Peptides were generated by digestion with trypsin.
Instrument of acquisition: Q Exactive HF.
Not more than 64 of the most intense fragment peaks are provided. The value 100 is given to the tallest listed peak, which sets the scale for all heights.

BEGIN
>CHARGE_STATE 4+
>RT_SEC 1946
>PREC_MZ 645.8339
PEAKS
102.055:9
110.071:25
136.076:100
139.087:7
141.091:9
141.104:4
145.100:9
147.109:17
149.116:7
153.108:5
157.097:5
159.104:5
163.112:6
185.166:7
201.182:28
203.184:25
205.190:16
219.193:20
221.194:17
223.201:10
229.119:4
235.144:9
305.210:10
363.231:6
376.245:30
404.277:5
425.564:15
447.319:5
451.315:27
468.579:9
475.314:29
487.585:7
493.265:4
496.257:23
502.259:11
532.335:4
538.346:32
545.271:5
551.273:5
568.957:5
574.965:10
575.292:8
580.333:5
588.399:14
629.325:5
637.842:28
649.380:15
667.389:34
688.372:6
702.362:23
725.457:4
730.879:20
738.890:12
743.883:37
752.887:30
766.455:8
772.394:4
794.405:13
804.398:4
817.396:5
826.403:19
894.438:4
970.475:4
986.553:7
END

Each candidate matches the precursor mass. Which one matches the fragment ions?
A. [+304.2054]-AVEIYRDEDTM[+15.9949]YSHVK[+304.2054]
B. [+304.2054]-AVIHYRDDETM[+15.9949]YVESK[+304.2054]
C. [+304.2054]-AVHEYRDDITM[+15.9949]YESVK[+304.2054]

Result: B, [+304.2054]-AVIHYRDDETM[+15.9949]YVESK[+304.2054].

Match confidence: 99%
Annotation:
- 102.055: immonium E
- 110.071: immonium H
- 136.076: immonium Y
- 229.119: int VE
- 305.210: intact tag
- 363.231: b4(2+)
- 376.245: b1
- 425.564: b8(3+)
- 447.319: a2
- 451.315: y1
- 468.579: b9(3+)
- 475.314: b2
- 502.259: b10(3+)
- 538.346: y2
- 551.273: b11(3+)
- 580.333: b7(2+)
- 588.399: b3
- 629.325: b8-NH3(2+)
- 637.842: b8(2+)
- 649.380: y3-H2O
- 667.389: y3
- 702.362: b9(2+)
- 725.457: b4
- 743.883: b10-H2O(2+)
- 752.887: b10(2+)
- 766.455: y4
- 817.396: b11-H2O(2+)
- 826.403: b11(2+)